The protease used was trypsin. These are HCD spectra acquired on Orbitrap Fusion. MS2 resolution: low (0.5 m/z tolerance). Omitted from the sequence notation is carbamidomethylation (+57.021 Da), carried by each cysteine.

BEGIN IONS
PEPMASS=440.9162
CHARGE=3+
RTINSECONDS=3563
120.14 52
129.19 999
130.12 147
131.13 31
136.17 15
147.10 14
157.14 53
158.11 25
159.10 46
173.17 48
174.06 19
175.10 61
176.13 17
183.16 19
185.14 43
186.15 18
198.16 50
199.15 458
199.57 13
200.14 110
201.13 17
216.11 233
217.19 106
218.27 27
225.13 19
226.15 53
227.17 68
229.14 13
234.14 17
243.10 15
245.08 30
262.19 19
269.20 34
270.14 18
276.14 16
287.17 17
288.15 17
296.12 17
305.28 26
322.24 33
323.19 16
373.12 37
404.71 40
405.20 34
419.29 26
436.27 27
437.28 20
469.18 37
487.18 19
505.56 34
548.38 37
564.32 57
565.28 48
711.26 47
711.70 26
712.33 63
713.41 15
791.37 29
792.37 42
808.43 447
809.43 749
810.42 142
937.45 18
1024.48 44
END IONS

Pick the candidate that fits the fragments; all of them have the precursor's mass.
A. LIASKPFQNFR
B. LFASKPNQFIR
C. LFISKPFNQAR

A fits best.

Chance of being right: 0.99
Assigned peaks: 199.15 is a2 | 808.43 is y6 | 227.17 is b2 | 175.10 is y1 | 564.32 is y4 | 157.14 is y1-H2O | 120.14 is imm(F) | 711.26 is y5 | 404.71 is y6²⁺ | 322.24 is y2 | 791.37 is y6-NH3 | 436.27 is y3 | 419.29 is y3-NH3